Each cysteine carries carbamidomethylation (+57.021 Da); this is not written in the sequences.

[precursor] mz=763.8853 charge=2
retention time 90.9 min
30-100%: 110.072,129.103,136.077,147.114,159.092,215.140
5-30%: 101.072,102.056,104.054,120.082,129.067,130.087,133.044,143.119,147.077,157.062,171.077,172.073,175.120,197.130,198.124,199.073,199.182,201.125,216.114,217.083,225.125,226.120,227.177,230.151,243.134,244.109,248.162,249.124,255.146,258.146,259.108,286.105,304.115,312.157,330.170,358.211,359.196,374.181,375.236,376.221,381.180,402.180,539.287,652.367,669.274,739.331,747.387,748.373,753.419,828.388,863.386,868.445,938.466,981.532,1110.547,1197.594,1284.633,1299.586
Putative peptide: EISSELDTLYQTK
How sure: secure, 99%
Not ruled out: none close
Molecular formula: C66H107N15O26
Theoretical neutral mass: 1525.7512 Da
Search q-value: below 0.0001
Source protein: Large ribosomal subunit protein bL27m (MRP7, A0A1D8PRG0)
Position in protein: 287-299
Protein's organism: Candida albicans
Order not shown by the fragments: E1-I2, S4-E5
Annotated peaks:
imm Q 101.072
a(1) 102.056
y(1)-18 129.103
y(1)-17 130.087
imm Y 136.077
y(1) 147.114
int(SE-18) 199.073
int(IS) 201.125
a(2) 215.140
int(SE) 217.083
b(2)-18 225.125
y(2)-18 230.151
b(2) 243.134
y(2) 248.162
int(SSE-18) 286.105
int(SSE) 304.115
b(3)-18 312.157
b(3) 330.170
y(3)-18 358.211
y(3)-17 359.196
y(3) 376.221
y(4) 539.287
y(5) 652.367
y(6) 753.419
y(7) 868.445
y(8) 981.532
y(10) 1197.594
y(11) 1284.633

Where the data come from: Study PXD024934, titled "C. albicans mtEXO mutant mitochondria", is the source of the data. Organism: Candida albicans. Conditions of this sample: material: isolated mitochondria; extract: FASP trypsin digest. Cleavage enzyme: trypsin. Fragmentation by HCD; spectra measured on LTQ Orbitrap Elite.